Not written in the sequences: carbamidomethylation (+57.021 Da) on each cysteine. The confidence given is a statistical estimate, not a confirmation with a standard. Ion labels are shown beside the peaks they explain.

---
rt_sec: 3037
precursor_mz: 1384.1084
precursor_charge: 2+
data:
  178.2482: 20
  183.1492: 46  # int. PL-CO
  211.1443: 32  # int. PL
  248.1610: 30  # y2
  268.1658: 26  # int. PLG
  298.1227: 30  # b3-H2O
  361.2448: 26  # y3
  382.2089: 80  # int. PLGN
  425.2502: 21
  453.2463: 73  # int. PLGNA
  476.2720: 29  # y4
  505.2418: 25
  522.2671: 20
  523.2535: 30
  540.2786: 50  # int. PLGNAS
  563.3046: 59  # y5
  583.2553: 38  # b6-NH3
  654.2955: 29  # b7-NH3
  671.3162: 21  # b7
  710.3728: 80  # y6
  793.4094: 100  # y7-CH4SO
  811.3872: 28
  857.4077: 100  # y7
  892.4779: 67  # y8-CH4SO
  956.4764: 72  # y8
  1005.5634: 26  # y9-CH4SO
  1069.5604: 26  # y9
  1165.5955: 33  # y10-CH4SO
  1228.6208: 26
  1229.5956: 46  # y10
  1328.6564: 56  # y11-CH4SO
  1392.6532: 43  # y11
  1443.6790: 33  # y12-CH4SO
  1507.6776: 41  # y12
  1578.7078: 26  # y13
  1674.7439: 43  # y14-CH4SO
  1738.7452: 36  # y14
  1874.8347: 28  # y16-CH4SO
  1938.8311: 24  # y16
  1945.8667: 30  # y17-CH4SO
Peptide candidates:
1. MSPLGNASAAECADYCIVM[Oxidation]FSDLTK	0.99
Elemental formula: C116H183N29O41S4 | Precursor mass error: +0.5 ppm | Matched intensity: 90% | Cleavages seen: 15 of 24 | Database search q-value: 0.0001

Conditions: The biological source of the sample is Prevotella intermedia ATCC 25611 = DSM 20706. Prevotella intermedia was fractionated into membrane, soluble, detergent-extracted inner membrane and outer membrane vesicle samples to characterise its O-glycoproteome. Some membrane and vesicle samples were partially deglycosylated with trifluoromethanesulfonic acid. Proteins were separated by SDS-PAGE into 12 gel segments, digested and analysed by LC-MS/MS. Sample details: strain: ATCC 25611. Cleaved with trypsin. Note that the instrument was Orbitrap Fusion Lumos.